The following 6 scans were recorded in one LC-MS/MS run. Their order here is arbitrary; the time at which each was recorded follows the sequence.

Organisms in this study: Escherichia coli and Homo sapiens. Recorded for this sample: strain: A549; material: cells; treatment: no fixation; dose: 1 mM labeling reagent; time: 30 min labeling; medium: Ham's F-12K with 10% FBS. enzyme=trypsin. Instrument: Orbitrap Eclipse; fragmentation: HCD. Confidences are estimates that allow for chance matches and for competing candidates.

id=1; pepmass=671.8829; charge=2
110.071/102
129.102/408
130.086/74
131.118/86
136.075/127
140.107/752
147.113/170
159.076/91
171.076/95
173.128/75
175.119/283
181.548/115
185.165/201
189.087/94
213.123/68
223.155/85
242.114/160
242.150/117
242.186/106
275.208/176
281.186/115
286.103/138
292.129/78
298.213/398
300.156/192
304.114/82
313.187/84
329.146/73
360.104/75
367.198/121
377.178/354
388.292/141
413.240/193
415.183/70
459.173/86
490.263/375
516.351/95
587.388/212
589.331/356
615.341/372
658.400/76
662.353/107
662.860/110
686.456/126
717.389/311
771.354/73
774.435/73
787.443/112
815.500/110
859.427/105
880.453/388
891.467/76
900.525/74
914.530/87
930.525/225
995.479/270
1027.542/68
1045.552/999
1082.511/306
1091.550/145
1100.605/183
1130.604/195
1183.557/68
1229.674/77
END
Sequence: LK(+56.03)DDEVAQLKK, fairly high
Peak identities:
| m/z | ion |
|---|---|
| 129.102 | y1-H2O+ |
| 130.086 | y1-NH3+ |
| 147.113 | y1+ |
| 275.208 | y2+ |
| 281.186 | b2-NH3+ |
| 298.213 | b2+ |
| 300.156 | EVA internal |
| 313.187 | AQL internal |
| 360.104 | DDE internal |
| 388.292 | y3+ |
| 413.240 | b3+ |
| 415.183 | K(+56.03)DD internal |
| 459.173 | DDEV internal |
| 516.351 | y4+ |
| 587.388 | y5+ |
| 615.341 | y10++ |
| 686.456 | y6+ |
| 815.500 | y7+ |
| 930.525 | y8+ |
| 1027.542 | y9-H2O+ |
| 1045.552 | y9+ |
| 1229.674 | y10+ |
Eluted at 52.5 min

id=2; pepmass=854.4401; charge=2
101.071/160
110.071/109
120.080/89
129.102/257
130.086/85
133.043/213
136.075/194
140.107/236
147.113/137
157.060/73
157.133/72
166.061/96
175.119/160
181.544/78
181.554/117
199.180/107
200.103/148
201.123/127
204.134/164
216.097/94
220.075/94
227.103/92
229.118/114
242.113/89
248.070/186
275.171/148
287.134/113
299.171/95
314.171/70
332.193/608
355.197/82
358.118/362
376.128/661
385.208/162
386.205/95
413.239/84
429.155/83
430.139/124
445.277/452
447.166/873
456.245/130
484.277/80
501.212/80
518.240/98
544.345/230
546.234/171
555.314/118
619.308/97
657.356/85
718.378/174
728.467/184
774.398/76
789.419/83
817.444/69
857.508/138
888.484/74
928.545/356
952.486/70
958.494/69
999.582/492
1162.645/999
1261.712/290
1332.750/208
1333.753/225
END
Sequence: C(+57.02)SQAVYAAEK(+56.03)VIGAGK, fairly high
Peak identities:
| m/z | ion |
|---|---|
| 101.071 | imm. Q |
| 129.102 | y1-H2O+ |
| 130.086 | y1-NH3+ |
| 133.043 | a1+ |
| 136.075 | imm. Y |
| 147.113 | y1+ |
| 200.103 | QA internal |
| 204.134 | y2+ |
| 216.097 | SQ internal |
| 220.075 | a2+ |
| 248.070 | b2+ |
| 275.171 | y3+ |
| 287.134 | SQA internal |
| 299.171 | QAV internal |
| 314.171 | EK(+56.03) internal |
| 332.193 | y4+ |
| 358.118 | b3-H2O+ |
| 376.128 | b3+ |
| 385.208 | AEK(+56.03) internal |
| 386.205 | SQAV internal |
| 413.239 | EK(+56.03)V internal |
| 429.155 | b4-H2O+ |
| 430.139 | b4-NH3+ |
| 445.277 | y5+ |
| 447.166 | b4+ |
| 456.245 | AAEK(+56.03) internal |
| 484.277 | AEK(+56.03)V internal |
| 518.240 | a5+ |
| 544.345 | y6+ |
| 546.234 | b5+ |
| 728.467 | y7+ |
| 857.508 | y8+ |
| 928.545 | y9+ |
| 999.582 | y10+ |
| 1162.645 | y11+ |
| 1261.712 | y12+ |
| 1332.750 | y13+ |
| 1333.753 | y13+ 13C |
Eluted at 114.8 min

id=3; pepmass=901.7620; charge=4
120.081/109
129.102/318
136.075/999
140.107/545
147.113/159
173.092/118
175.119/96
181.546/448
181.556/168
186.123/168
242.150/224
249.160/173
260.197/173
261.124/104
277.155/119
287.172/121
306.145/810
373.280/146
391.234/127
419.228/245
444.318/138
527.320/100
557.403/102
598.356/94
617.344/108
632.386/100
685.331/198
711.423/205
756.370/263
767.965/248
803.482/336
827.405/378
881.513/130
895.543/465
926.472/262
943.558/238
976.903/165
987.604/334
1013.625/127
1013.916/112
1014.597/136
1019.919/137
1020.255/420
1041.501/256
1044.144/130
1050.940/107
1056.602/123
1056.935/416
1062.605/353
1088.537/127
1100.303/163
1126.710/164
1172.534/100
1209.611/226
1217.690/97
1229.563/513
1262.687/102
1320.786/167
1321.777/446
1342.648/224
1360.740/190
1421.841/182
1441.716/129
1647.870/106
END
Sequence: AAYLQETGKPLDETLK(+56.03)K(+56.03)ALTGHLEEVVLALLK, fairly high
Peak identities:
| m/z | ion |
|---|---|
| 129.102 | y1-H2O+ |
| 136.075 | imm. Y |
| 147.113 | y1+ |
| 186.123 | GK internal |
| 242.150 | LQ internal |
| 249.160 | YL-CO internal |
| 260.197 | y2+ |
| 277.155 | YL internal |
| 287.172 | TGK internal |
| 306.145 | b3+ |
| 373.280 | y3+ |
| 391.234 | a4+ |
| 419.228 | b4+ |
| 444.318 | y4+ |
| 557.403 | y5+ |
| 632.386 | y11++ |
| 711.423 | y13++ |
| 767.965 | y14++ |
| 803.482 | y15++ |
| 881.513 | y23+++ |
| 895.543 | y16++ |
| 976.903 | y26+++ |
| 987.604 | y17++ |
| 1013.625 | y9+ |
| 1019.919 | y27+++ |
| 1020.255 | y27+++ 13C |
| 1044.144 | y18++ |
| 1062.605 | y28+++ |
| 1100.303 | y29+++ |
| 1126.710 | y10+ |
| 1320.786 | y12+ |
| 1321.777 | y23++ |
| 1360.740 | b24++ |
| 1421.841 | y13+ |
Eluted at 219.1 min

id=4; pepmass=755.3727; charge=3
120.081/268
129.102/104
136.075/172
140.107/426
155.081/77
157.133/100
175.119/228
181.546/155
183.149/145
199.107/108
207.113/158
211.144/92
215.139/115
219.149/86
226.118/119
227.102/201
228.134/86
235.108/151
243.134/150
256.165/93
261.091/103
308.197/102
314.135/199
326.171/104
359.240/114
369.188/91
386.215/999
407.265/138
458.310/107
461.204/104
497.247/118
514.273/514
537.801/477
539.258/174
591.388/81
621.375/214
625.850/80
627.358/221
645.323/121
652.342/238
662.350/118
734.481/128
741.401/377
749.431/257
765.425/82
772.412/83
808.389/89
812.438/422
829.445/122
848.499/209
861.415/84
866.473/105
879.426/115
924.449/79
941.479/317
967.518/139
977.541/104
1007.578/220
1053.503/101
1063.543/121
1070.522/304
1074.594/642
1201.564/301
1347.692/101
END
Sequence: FSPTDFLAK(+56.03)MEEANIQPNR, fairly high
Peak identities:
| m/z | ion |
|---|---|
| 120.081 | imm. F |
| 175.119 | y1+ |
| 199.107 | PT internal |
| 207.113 | a2+ |
| 226.118 | QP internal |
| 228.134 | NI internal |
| 235.108 | b2+ |
| 256.165 | AK(+56.03) internal |
| 261.091 | ME internal |
| 314.135 | PTD internal |
| 369.188 | y3-NH3+ |
| 386.215 | y3+ |
| 461.204 | PTDF internal |
| 497.247 | y4-NH3+ |
| 514.273 | y4+ |
| 627.358 | y5+ |
| 645.323 | PTDFLA internal |
| 741.401 | y6+ |
| 808.389 | b7+ |
| 812.438 | y7+ |
| 861.415 | b8-H2O+ |
| 879.426 | b8+ |
| 924.449 | y8-NH3+ |
| 941.479 | y8+ |
| 1053.503 | y9-NH3+ |
| 1063.543 | b9+ |
| 1070.522 | y9+ |
| 1201.564 | y10+ |
Eluted at 193.5 min

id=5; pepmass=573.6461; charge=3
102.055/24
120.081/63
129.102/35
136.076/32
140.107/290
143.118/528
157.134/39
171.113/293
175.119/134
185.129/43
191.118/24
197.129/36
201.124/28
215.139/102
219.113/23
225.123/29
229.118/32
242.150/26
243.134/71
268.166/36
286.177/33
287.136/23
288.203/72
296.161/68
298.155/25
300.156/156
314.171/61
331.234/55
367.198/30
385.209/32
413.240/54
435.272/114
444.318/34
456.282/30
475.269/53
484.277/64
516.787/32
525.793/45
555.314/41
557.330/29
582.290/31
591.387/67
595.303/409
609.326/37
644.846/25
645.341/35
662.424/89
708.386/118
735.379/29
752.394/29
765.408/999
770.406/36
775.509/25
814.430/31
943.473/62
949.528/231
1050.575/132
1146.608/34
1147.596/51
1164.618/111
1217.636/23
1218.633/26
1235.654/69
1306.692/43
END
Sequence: AVELAANTK(+56.03)GIC(+57.02)FIR, fairly high
Peak identities:
| m/z | ion |
|---|---|
| 102.055 | imm. E |
| 120.081 | imm. F |
| 143.118 | a2+ |
| 157.134 | LA-CO internal |
| 171.113 | b2+ |
| 175.119 | y1+ |
| 185.129 | LA internal |
| 201.124 | VE-CO internal |
| 215.139 | EL-CO internal |
| 225.123 | EL-H2O internal |
| 229.118 | VE internal |
| 242.150 | K(+56.03)G internal |
| 243.134 | EL internal |
| 268.166 | TK(+56.03)-H2O internal |
| 286.177 | TK(+56.03) internal |
| 287.136 | ANT internal |
| 288.203 | y2+ |
| 296.161 | ELA-H2O internal |
| 298.155 | y4++ |
| 300.156 | b3+ |
| 314.171 | ELA internal |
| 385.209 | ELAA internal |
| 413.240 | b4+ |
| 435.272 | y3+ |
| 456.282 | a5+ |
| 475.269 | y7++ |
| 484.277 | b5+ |
| 516.787 | y8-H2O++ |
| 525.793 | y8++ |
| 555.314 | b6+ |
| 595.303 | y4+ |
| 609.326 | y10-H2O++ |
| 644.846 | y11-H2O++ |
| 645.341 | y11-NH3++ |
| 708.386 | y5+ |
| 752.394 | b8-H2O+ |
| 765.408 | y6+ |
| 770.406 | b8+ |
| 949.528 | y7+ |
| 1050.575 | y8+ |
| 1146.608 | y9-H2O+ |
| 1147.596 | y9-NH3+ |
| 1164.618 | y9+ |
| 1217.636 | y10-H2O+ |
| 1218.633 | y10-NH3+ |
| 1235.654 | y10+ |
| 1306.692 | y11+ |
Eluted at 129.6 min

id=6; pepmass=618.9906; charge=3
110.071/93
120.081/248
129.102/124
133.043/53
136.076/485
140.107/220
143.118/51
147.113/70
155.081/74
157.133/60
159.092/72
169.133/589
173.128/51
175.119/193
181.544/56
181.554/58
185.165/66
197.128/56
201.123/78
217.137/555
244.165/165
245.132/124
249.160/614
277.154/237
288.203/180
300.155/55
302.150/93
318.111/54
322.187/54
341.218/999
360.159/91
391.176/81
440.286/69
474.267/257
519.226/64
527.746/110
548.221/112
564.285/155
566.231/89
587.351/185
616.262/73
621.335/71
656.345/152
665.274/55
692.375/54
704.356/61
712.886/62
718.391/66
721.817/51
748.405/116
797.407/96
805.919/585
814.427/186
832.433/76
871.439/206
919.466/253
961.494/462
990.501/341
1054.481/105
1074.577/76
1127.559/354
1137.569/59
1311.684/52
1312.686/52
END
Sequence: LMDALK(+56.03)HASNMLGELR, fairly high
Peak identities:
| m/z | ion |
|---|---|
| 110.071 | imm. H |
| 175.119 | y1+ |
| 217.137 | a2+ |
| 245.132 | b2+ |
| 288.203 | y2+ |
| 300.155 | DAL internal |
| 302.150 | MLG internal |
| 318.111 | MDA internal |
| 322.187 | K(+56.03)H internal |
| 360.159 | b3+ |
| 474.267 | y4+ |
| 564.285 | y10++ |
| 587.351 | y5+ |
| 656.345 | y11++ |
| 712.886 | y12++ |
| 718.391 | y6+ |
| 748.405 | y13++ |
| 797.407 | y14-NH3++ |
| 805.919 | y14++ |
| 814.427 | y7-H2O+ |
| 832.433 | y7+ |
| 871.439 | y15++ |
| 919.466 | y8+ |
| 990.501 | y9+ |
| 1127.559 | y10+ |
| 1137.569 | b10+ |
| 1311.684 | y11+ |
| 1312.686 | y11+ 13C |
Eluted at 143.2 min